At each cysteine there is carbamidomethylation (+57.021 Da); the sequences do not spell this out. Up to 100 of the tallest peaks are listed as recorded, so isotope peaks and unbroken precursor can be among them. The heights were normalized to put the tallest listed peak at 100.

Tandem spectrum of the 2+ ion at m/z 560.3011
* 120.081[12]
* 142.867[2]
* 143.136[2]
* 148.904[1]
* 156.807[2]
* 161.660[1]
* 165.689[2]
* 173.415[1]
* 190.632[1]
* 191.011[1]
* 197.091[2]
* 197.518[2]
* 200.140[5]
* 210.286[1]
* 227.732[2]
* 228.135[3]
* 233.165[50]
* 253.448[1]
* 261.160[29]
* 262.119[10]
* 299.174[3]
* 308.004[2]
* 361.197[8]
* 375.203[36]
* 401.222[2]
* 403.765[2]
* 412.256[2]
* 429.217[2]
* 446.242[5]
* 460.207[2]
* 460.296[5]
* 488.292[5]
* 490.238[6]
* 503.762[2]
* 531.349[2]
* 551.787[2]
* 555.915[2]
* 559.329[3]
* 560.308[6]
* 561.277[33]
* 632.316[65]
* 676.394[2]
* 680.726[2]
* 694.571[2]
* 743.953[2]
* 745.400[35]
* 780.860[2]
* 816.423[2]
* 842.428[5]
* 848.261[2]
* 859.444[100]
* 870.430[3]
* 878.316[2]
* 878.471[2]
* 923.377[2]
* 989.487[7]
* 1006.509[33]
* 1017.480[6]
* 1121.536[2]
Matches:
#1 IFNLAAEWR, probability 99%
Molecular formula: C53H78N14O13
Matched intensity: 78%
Backbone bonds with an ion: 6 of 8
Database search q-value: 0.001
Organism: Saccharomyces cerevisiae
Identified fragments: y2 = 361.20 | y3 = 490.24 | y5 = 632.32 | y6 = 745.40 | y7 = 859.44 | y8 = 1006.51 | y8++ = 503.76 | b2 = 261.16 | b3 = 375.20 | b4 = 488.29 | y8-NH3 = 989.49 | a2 = 233.17 | prec-NH3++ = 551.79 | int(NL-CO) = 200.14 | int(NL) = 228.14 | int(FN) = 262.12 | int(NLA) = 299.17 | int(FNLA) = 446.24 | imm. F = 120.08

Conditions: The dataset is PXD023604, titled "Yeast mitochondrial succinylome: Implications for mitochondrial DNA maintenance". The sample derives from Saccharomyces cerevisiae. Protease: trypsin. Mass spectrometer: LTQ Orbitrap Elite. Fragmentation method: HCD.